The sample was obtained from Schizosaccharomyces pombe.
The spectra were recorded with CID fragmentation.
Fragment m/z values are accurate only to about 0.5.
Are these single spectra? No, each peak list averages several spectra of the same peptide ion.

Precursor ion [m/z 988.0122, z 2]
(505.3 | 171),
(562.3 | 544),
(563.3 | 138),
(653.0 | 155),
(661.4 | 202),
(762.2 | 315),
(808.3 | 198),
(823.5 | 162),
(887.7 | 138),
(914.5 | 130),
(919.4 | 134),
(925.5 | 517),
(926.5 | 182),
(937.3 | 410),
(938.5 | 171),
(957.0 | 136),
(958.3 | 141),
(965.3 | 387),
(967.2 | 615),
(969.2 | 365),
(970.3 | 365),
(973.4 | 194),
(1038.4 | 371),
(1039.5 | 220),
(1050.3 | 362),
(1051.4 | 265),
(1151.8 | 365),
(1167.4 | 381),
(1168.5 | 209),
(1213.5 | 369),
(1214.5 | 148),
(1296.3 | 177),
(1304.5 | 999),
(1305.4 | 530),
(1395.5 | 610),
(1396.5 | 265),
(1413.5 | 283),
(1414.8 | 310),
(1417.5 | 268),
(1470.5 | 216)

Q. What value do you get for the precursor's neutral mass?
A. In daltons, 1974.010, from (m/z − 1.00728) × 2.

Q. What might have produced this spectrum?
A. SIEDLIHEIYTVGPNFK - 0.99

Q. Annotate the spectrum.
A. 505.3 [y4]; 562.3 [y5]; 563.3 [y5 isotope]; 653.0 [y11^2 or b6-H2O]; 661.4 [y6]; 762.2 [y7]; 808.3 [b7]; 823.5 [y14^2]; 887.7 [y15^2]; 919.4 [b8-H2O]; 925.5 [y8]; 926.5 [y8 isotope]; 937.3 [b8]; 1038.4 [y9]; 1039.5 [y9 isotope]; 1050.3 [b9]; 1051.4 [b9 isotope]; 1167.4 [y10]; 1168.5 [y10 isotope]; 1213.5 [b10]; 1214.5 [b10 isotope]; 1304.5 [y11]; 1305.4 [y11 isotope]; 1395.5 [b12-H2O]; 1396.5 [b12-H2O isotope]; 1413.5 [b12]; 1417.5 [y12]; 1470.5 [b13]

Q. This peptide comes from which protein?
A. Large ribosomal subunit protein uL30C (rpl701, O60143), residues 188 to 204.

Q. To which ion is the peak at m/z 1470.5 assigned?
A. The annotation at m/z 1470.5 is b13, which stands for the first 13 residues (SIEDLIHEIYTVG), charge 1+.

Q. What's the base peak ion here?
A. It is y11 at m/z 1304.5: the last 11 residues (HEIYTVGPNFK), charge 1+.

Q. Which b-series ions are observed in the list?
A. b7, b8, b9, b10, b12 and b13.